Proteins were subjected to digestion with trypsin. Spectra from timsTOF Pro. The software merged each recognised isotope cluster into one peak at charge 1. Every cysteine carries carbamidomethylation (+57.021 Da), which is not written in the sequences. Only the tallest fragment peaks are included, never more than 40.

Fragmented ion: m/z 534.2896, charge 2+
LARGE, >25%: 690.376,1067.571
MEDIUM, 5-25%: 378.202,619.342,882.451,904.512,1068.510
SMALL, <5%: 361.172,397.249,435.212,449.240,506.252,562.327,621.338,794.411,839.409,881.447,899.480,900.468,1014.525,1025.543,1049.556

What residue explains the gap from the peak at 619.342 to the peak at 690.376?
The gap amounts to 71.034; the matching residue is alanine (A) at residue mass 71.037.

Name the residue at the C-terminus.
Lysine, written K.

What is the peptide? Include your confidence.
YK[hydroxyisobutyryl]AIASNSK, high, 90%

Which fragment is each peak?
b2-NH3 at 361.172, b2 at 378.202, y4 at 435.212, b3 at 449.240, y5 at 506.252, b4 at 562.327, y6 at 619.342, y7 at 690.376, y8 at 904.512, parent at 1067.571

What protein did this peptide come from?
Erlin-2 (Erlin2, Q8BFZ9), residues 286 to 294.

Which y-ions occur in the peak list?
y4, y5, y6, y7 and y8.

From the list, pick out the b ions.
b2, b3 and b4.

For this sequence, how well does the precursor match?
The computed m/z is 534.2902; the error is therefore -1.1 ppm.